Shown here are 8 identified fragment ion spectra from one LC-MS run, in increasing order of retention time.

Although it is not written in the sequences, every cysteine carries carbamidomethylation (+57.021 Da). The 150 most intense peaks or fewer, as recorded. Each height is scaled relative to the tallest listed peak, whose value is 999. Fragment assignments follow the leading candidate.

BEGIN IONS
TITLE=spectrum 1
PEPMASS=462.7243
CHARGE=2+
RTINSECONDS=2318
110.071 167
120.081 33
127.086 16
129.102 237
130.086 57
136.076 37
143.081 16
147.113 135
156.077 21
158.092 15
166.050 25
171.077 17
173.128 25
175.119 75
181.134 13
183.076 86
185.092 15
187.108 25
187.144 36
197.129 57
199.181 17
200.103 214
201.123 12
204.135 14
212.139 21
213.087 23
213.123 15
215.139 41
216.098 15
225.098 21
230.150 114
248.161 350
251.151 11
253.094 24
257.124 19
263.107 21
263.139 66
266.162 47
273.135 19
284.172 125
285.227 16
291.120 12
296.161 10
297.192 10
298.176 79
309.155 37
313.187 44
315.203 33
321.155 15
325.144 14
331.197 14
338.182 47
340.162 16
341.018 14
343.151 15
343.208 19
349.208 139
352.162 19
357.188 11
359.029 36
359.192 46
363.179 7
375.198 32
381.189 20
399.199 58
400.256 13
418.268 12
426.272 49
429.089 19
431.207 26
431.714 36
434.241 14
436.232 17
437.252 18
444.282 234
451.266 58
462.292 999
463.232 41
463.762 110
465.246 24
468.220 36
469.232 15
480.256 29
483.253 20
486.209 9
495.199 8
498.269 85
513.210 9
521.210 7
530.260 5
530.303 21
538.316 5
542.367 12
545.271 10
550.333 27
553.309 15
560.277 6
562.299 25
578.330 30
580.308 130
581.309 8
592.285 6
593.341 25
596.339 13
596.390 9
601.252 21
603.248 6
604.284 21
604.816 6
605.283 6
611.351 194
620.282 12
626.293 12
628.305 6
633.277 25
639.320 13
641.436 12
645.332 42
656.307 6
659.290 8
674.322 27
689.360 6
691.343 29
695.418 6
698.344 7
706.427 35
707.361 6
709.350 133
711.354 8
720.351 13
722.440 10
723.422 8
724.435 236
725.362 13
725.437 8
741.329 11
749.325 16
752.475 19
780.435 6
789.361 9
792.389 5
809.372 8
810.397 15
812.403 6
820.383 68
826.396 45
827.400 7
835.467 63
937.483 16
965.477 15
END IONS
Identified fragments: 175.119 -> y1 +R, 338.182 -> y2 +Y, 451.266 -> y3 +I, 580.308 -> y4 +E, 709.350 -> y5 +E, 810.397 -> y6 +T, 216.098 -> b2 +NT, 158.092 -> y1-NH3, 321.155 -> y2-NH3, 434.241 -> y3-NH3, 562.299 -> y4-H2O, 691.343 -> y5-H2O, 792.389 -> y6-H2O, 136.076 -> imm(Y), 581.309 -> y4 isotope
Putative peptide: NTEEIYR (0.90)
Likely co-fragmented peptide: HYQGFM[+15.9949]K, charge 2, m/z 463.71; its peaks: 147.113 -> y1, 486.209 -> b4, 626.293 -> y5, 633.277 -> b5, 789.361 -> y6

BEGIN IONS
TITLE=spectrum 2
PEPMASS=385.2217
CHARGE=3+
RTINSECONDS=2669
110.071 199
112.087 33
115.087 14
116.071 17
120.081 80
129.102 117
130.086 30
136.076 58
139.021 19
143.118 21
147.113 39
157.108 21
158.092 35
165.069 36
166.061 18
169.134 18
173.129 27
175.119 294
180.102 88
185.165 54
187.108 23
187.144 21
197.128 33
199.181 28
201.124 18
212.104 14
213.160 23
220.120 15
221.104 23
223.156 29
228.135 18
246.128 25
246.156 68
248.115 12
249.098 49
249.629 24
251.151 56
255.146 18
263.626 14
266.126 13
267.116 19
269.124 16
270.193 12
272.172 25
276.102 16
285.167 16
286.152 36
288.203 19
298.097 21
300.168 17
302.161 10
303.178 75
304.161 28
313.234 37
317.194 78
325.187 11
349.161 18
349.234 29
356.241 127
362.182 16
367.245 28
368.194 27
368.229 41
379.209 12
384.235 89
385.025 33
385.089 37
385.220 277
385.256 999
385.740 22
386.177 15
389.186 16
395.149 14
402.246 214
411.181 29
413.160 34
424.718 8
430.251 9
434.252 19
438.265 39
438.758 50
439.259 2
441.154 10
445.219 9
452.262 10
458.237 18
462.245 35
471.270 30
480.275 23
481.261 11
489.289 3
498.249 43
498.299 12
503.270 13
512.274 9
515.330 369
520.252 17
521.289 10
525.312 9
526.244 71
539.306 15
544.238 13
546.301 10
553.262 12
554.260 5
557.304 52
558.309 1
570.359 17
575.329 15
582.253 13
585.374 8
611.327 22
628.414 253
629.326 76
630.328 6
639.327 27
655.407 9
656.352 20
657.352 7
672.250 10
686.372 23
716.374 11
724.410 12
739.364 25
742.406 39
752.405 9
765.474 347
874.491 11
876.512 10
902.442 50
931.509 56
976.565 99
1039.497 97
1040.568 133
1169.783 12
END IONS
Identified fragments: 175.119 -> y1 +R, 303.178 -> y2 +Q, 402.246 -> y3 +V, 515.330 -> y4 +L, 628.414 -> y5 +L, 765.474 -> y6 +H, 1040.568 -> y8 +M[+15.9949]Q, 389.186 -> b3 +LM[+15.9949]Q, 526.244 -> b4 +H, 263.626 -> b4 2+, 639.327 -> b5 +L, 157.108 -> y1-H2O, 158.092 -> y1-NH3, 285.167 -> y2-H2O, 286.152 -> y2-NH3, 384.235 -> y3-H2O, 498.299 -> y4-NH3, 876.512 -> y7-NH3, 438.758 -> y7-NH3 2+, 976.565 -> y8-CH4SO, 512.274 -> y8-NH3 2+, 197.128 -> b2-CH4SO, 325.187 -> b3-CH4SO, 462.245 -> b4-CH4SO, 575.329 -> b5-CH4SO, 368.194 -> b6-NH3 2+, 498.249 -> a4, 385.220 -> precursor 3+, 185.165 -> LV-CO internal, 213.160 -> LV internal, 223.156 -> HL-CO internal, 228.135 -> VQ internal, 251.151 -> HL internal, 266.126 -> QH internal, 276.102 -> M[+15.9949]Q internal, 379.209 -> QHL internal, 413.160 -> M[+15.9949]QH internal, 110.071 -> imm(H), 112.087 -> imm(R-NH3), 439.259 -> y7-NH3 2+ isotope
Putative peptide: LM[+15.9949]QHLLVQR (0.99)

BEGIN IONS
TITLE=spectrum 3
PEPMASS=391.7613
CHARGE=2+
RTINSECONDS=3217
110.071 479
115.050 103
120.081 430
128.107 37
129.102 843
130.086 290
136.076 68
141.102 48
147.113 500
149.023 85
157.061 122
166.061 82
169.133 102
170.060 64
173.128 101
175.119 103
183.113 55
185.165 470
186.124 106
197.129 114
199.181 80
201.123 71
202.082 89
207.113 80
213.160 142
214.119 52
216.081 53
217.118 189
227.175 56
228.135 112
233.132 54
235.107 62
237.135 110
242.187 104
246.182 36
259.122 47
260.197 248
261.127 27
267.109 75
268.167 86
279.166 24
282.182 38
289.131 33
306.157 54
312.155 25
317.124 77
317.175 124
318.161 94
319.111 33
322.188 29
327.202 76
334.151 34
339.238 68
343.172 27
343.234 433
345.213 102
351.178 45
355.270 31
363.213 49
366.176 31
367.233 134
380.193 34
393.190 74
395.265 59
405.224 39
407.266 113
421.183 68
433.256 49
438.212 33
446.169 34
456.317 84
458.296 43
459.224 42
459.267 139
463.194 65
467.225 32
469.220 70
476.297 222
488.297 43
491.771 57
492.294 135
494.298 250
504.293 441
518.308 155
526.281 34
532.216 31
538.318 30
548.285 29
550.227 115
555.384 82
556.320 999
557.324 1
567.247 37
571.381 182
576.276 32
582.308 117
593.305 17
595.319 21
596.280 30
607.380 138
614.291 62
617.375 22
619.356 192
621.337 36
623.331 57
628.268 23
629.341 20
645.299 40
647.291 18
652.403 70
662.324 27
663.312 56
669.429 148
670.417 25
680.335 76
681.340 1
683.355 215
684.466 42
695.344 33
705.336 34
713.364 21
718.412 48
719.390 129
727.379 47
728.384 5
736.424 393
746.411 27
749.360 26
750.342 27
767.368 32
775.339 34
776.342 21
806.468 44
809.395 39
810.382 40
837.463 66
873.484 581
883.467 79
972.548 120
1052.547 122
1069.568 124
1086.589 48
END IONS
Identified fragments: 147.113 -> y1 +K, 246.182 -> y2 +V, 343.234 -> y3 +P, 456.317 -> y4 +I, 555.384 -> y5 +V, 669.429 -> y6 +N, 228.135 -> b2 +LN, 327.202 -> b3 +V, 129.102 -> y1-H2O, 130.086 -> y1-NH3, 652.403 -> y6-NH3
Putative peptide: LNVIPVK (0.90)
Likely co-fragmented peptide: SNVHELSFLK, charge 3, m/z 391.88; its peaks: 202.082 -> b2, 260.197 -> y2, 407.266 -> y3, 438.212 -> b4, 494.298 -> y4, 567.247 -> b5, 607.380 -> y5, 680.335 -> b6, 736.424 -> y6, 767.368 -> b7, 873.484 -> y7, 972.548 -> y8, 1086.589 -> y9

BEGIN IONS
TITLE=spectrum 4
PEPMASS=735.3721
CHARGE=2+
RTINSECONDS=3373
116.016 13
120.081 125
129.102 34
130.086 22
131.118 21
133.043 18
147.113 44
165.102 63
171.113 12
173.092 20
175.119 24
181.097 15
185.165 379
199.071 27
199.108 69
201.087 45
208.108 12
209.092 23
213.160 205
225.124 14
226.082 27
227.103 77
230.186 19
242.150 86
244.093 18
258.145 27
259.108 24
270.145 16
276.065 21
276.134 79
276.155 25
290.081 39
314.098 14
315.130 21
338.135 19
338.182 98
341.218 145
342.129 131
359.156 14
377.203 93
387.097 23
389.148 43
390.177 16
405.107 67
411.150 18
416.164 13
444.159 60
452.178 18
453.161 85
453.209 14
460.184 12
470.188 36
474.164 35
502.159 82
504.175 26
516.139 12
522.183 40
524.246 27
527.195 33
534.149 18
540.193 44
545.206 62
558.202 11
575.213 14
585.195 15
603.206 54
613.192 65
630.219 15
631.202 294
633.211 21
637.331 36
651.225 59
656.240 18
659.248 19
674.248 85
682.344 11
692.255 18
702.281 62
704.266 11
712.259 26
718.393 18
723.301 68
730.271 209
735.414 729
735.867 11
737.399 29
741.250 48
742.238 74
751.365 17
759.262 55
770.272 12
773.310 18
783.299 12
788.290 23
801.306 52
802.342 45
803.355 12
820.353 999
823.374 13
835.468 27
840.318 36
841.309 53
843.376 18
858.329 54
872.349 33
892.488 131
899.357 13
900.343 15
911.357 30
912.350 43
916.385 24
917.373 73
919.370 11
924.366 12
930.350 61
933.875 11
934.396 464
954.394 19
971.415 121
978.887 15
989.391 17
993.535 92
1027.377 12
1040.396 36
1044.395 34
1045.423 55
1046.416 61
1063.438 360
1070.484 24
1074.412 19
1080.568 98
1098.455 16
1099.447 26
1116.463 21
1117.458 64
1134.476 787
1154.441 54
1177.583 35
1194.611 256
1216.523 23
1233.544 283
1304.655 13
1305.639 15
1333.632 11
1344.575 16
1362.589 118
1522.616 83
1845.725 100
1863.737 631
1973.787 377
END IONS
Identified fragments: 175.119 -> y1 +R, 338.182 -> y2 +Y, 453.209 -> y3 +D, 524.246 -> y4 +A, 637.331 -> y5 +L, 835.468 -> y7 +VV, 892.488 -> y8 +G, 993.535 -> y9 +T, 1080.568 -> y10 +S, 1194.611 -> y11 +N, 276.134 -> b2 +FQ, 390.177 -> b3 +N, 718.393 -> y6-H2O, 1177.583 -> y11-NH3, 1304.655 -> y12-H2O, 1305.639 -> y12-NH3, 259.108 -> b2-NH3, 460.184 -> b4-NH3, 120.081 -> imm(F)
Putative peptide: FQNSTGVVLADYR (0.90)

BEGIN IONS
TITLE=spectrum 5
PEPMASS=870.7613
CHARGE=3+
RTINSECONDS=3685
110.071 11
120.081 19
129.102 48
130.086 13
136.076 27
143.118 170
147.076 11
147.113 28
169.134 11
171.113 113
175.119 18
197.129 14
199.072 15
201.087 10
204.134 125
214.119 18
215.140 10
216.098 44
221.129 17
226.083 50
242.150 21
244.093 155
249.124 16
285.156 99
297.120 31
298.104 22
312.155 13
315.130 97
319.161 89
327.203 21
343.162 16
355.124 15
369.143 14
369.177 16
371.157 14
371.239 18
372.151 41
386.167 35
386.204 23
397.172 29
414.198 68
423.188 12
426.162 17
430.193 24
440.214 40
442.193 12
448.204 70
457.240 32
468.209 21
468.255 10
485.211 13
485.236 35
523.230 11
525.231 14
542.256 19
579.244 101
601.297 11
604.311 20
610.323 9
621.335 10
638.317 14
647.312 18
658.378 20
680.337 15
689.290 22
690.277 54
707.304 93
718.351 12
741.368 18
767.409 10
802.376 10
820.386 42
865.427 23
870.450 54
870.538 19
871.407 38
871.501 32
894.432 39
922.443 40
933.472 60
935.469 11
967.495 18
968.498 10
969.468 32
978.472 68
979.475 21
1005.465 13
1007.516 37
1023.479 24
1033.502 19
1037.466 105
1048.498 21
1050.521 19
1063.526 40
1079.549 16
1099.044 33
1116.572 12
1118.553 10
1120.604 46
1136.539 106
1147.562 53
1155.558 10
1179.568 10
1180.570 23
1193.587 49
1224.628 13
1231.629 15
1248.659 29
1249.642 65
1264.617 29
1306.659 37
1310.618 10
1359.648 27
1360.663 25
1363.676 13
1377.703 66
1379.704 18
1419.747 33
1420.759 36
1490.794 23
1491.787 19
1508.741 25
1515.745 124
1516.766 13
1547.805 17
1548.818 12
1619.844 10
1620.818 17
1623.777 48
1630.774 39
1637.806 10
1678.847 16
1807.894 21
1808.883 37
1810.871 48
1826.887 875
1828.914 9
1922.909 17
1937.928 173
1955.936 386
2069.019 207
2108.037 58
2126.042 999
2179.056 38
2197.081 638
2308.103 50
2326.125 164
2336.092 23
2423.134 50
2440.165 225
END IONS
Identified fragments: 147.113 -> y1 +K, 204.134 -> y2 +G, 319.161 -> y3 +D, 448.204 -> y4 +E, 579.244 -> y5 +M, 707.304 -> y6 +Q, 820.386 -> y7 +I, 933.472 -> y8 +L, 1048.498 -> y9 +D, 1147.562 -> y10 +V, 1359.648 -> y12 +PD, 1515.745 -> y13 +R, 1630.774 -> y14 +D, 865.427 -> y15 2+ +V, 1826.887 -> y16 +P, 1955.936 -> y17 +E, 978.472 -> y17 2+, 2069.019 -> y18 +I, 2126.042 -> y19 +G, 1063.526 -> y19 2+, 2197.081 -> y20 +A, 1099.044 -> y20 2+, 2326.125 -> y21 +E, 2440.165 -> y22 +N, 171.113 -> b2 +AV, 285.156 -> b3 +N, 414.198 -> b4 +E, 485.236 -> b5 +A, 542.256 -> b6 +G, 129.102 -> y1-H2O, 130.086 -> y1-NH3, 430.193 -> y4-H2O, 689.290 -> y6-H2O, 690.277 -> y6-NH3, 802.376 -> y7-H2O, 1808.883 -> y16-H2O, 1937.928 -> y17-H2O, 969.468 -> y17-H2O 2+, 2108.037 -> y19-H2O, 2179.056 -> y20-H2O, 2308.103 -> y21-H2O, 2423.134 -> y22-NH3, 397.172 -> b4-NH3, 468.209 -> b5-NH3, 525.231 -> b6-NH3, 638.317 -> b7-NH3, 1007.516 -> b19-H2O 2+, 143.118 -> a2, 386.204 -> a4, 457.240 -> a5, 169.134 -> PV-CO internal, 197.129 -> PV internal, 201.087 -> EA internal, 214.119 -> VN internal, 216.098 -> NE-CO internal, 226.083 -> NE-H2O internal, 242.150 -> IQ internal, 244.093 -> NE internal, 297.120 -> NEA-H2O internal, 312.155 -> PVD internal, 315.130 -> NEA internal, 343.162 -> VNE internal, 372.151 -> NEAG internal, 468.255 -> PVDR internal, 680.337 -> PVDRPD internal
Putative peptide: AVNEAGIEPVDRPDVDLIQMEDGK (0.99)

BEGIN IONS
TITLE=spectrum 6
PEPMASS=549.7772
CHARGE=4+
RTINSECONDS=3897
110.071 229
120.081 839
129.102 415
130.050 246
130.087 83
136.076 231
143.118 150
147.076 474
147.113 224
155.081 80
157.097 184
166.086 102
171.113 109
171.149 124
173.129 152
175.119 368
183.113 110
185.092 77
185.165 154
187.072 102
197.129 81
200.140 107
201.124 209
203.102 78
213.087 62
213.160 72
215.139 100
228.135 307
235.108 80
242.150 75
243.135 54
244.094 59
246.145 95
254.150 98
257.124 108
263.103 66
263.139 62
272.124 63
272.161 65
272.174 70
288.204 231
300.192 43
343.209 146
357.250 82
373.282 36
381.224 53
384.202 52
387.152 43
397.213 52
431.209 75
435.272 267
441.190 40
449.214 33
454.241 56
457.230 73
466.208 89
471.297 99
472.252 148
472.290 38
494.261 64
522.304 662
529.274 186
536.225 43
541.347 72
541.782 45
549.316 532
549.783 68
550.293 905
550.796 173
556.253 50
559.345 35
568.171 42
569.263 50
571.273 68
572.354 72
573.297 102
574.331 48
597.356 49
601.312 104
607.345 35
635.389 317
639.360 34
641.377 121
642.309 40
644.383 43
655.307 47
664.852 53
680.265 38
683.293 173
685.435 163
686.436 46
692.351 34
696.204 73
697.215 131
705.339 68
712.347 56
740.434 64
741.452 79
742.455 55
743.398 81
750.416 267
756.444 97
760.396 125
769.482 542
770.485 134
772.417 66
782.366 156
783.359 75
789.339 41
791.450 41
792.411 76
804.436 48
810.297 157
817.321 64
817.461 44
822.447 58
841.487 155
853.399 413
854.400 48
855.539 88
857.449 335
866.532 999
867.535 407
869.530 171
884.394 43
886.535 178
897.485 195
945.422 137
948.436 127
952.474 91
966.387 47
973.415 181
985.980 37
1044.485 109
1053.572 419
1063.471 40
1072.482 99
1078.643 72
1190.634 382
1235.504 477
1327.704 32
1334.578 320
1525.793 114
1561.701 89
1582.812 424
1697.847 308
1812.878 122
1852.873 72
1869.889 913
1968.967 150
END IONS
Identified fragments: 175.119 -> y1 +R, 288.204 -> y2 +L, 435.272 -> y3 +F, 522.304 -> y4 +S, 635.389 -> y5 +I, 750.416 -> y6 +D, 897.485 -> y7 +F, 1053.572 -> y9 +GV, 1190.634 -> y10 +H, 1327.704 -> y11 +H, 1525.793 -> y13 +PT, 1582.812 -> y14 +G, 1697.847 -> y15 +D, 1812.878 -> y16 +D, 1869.889 -> y17 +G, 1968.967 -> y18 +V, 228.135 -> b3 +AGV, 1561.701 -> b16, 1852.873 -> y17-NH3, 200.140 -> a3, 272.124 -> VGD internal, 387.152 -> VGDD internal, 110.071 -> imm(H), 120.081 -> imm(F)
Putative peptide: AGVVGDDGPTHHGVFDISFLR (0.99)

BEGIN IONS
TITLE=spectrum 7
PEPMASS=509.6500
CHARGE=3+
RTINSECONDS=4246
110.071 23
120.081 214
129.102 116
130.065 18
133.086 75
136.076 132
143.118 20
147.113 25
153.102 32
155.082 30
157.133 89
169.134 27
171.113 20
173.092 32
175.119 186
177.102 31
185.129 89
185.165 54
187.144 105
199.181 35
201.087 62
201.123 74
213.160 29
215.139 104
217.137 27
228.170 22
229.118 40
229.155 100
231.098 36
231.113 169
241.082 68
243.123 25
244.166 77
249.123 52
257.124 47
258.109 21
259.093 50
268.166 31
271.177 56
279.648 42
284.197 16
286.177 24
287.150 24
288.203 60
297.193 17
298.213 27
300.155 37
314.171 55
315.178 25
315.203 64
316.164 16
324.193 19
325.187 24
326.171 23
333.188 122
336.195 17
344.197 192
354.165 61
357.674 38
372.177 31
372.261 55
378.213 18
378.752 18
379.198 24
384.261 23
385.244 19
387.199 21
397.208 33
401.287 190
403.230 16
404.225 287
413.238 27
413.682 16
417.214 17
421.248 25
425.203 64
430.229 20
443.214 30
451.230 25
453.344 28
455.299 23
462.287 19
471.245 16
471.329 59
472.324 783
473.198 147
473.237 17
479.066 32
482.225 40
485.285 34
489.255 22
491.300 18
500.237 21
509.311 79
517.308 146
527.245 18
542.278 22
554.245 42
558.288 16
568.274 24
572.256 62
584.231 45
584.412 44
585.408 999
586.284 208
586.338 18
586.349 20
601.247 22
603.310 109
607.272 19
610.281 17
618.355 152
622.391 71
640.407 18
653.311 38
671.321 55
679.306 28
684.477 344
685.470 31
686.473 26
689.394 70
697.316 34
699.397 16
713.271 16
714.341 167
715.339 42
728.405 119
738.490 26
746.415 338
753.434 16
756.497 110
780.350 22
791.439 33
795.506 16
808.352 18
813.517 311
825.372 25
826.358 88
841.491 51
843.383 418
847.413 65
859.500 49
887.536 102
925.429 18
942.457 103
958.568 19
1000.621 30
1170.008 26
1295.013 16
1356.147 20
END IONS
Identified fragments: 147.113 -> y1 +K, 244.166 -> y2 +P, 372.261 -> y3 +K, 471.329 -> y4 +V, 584.412 -> y5 +L, 756.497 -> y7 +AT, 378.752 -> y7 2+, 887.536 -> y8 +M, 1000.621 -> y9 +L, 640.407 -> b6, 129.102 -> y1-H2O, 284.197 -> y5-NH3 2+, 738.490 -> y7-H2O, 397.208 -> b4-NH3, 622.391 -> b6-H2O, 753.434 -> b7-H2O
Putative peptide: QALTLLMATLVKPK (0.90)
Likely co-fragmented peptide: NKDDLQEVIALLR, charge 3, m/z 509.62; its peaks: 175.119 -> y1, 288.203 -> y2, 401.287 -> y3, 472.324 -> y4, 473.198 -> b4, 585.408 -> y5, 586.284 -> b5, 684.477 -> y6, 714.341 -> b6, 813.517 -> y7, 843.383 -> b7, 942.457 -> b8

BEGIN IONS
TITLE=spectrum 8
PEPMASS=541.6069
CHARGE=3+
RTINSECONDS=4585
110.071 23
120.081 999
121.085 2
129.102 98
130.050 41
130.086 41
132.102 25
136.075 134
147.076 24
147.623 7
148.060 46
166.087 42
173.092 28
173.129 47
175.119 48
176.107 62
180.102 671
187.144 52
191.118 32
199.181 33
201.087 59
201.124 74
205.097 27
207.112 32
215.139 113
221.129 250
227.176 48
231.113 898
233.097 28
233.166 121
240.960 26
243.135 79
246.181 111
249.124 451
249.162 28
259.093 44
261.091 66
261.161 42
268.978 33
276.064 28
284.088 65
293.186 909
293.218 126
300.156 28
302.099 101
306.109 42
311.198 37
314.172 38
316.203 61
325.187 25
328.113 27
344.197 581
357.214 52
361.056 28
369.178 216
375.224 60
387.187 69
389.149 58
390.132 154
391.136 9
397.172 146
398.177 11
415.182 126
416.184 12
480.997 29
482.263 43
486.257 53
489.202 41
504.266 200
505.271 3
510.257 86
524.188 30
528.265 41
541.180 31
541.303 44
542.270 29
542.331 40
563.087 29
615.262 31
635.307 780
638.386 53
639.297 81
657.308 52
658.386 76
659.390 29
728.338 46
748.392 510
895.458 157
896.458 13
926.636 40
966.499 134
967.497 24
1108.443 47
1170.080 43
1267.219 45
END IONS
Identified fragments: 246.181 -> y2 +VK, 375.224 -> y3 +E, 504.266 -> y4 +E, 635.307 -> y5 +M, 748.392 -> y6 +I, 895.458 -> y7 +F, 966.499 -> y8 +A, 302.099 -> b3 +EGD, 415.182 -> b4 +I, 528.265 -> b5 +I, 657.308 -> b6 +E, 129.102 -> y1-H2O, 130.086 -> y1-NH3, 357.214 -> y3-H2O, 486.257 -> y4-H2O, 284.088 -> b3-H2O, 397.172 -> b4-H2O, 510.257 -> b5-H2O, 639.297 -> b6-H2O, 387.187 -> a4, 314.172 -> IEA internal, 390.132 -> MEE internal, 489.202 -> MEEV internal, 120.081 -> imm(F), 121.085 -> imm(F) isotope, 391.136 -> MEE internal isotope, 398.177 -> b4-H2O isotope, 416.184 -> b4 isotope, 505.271 -> y4 isotope, 896.458 -> y7 isotope, 967.497 -> y8 isotope
Putative peptide: EGDIIEAFIMEEVK (0.99)

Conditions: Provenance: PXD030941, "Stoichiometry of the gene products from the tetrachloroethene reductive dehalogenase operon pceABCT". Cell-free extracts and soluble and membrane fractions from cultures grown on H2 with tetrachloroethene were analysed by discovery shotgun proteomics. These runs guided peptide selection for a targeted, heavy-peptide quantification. Protease for the digest: trypsin. Instrument | Orbitrap Exploris 480.